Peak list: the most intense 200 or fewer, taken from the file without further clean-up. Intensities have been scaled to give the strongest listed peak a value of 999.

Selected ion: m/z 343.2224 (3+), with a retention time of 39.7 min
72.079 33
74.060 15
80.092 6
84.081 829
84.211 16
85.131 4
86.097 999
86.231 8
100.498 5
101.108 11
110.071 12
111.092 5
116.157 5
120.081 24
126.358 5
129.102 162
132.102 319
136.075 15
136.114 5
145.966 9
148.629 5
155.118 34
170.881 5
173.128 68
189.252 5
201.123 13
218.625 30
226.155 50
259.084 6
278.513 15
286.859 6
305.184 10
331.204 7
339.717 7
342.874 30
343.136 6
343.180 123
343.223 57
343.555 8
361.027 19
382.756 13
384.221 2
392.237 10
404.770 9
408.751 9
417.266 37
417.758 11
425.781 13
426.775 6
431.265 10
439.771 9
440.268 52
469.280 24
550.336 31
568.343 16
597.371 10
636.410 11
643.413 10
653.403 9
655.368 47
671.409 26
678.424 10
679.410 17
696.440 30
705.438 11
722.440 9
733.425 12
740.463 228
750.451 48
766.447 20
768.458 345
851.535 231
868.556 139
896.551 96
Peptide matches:
* KPKDKVSLI | 99%
PTMs: none | Chemical formula: C47H86N12O13 | Monoisotopic mass: 1026.6437 Da | Precursor error: +1.6 ppm | Matched intensity: 62% | Cleavages seen: 6 of 8 | Source protein: Syntaxin-binding protein 3 (STXBP3, O00186) | Protein positions: 581-589 | Taxon: Homo sapiens | Residues whose order the peaks leave open: K1-P2, K3-D4
Peak assignments:
72.08  immonium V
84.08  immonium K-NH3
86.10  immonium L/I
101.11  a(1)
132.10  y(1)
173.13  internal SL-CO
201.12  internal SL
226.16  b(2)
339.72  b(6)-H2O 2+
343.22  precursor 3+
343.56  precursor 3+ isotope
392.24  b(7) 2+
439.77  b(8)-H2O 2+
440.27  b(8)-NH3 2+
469.28  b(4)
568.34  internal PKDKV
597.37  b(5)
678.42  b(6)-H2O
679.41  b(6)-NH3
696.44  b(6)
766.45  b(7)-NH3
868.56  a(8)
896.55  b(8)

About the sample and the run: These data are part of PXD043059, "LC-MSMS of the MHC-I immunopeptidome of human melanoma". organism=Homo sapiens. Conditions of this sample: extract: MHC class I immunoprecipitated peptides. Digestion enzyme: none used. MS used: orbitrap.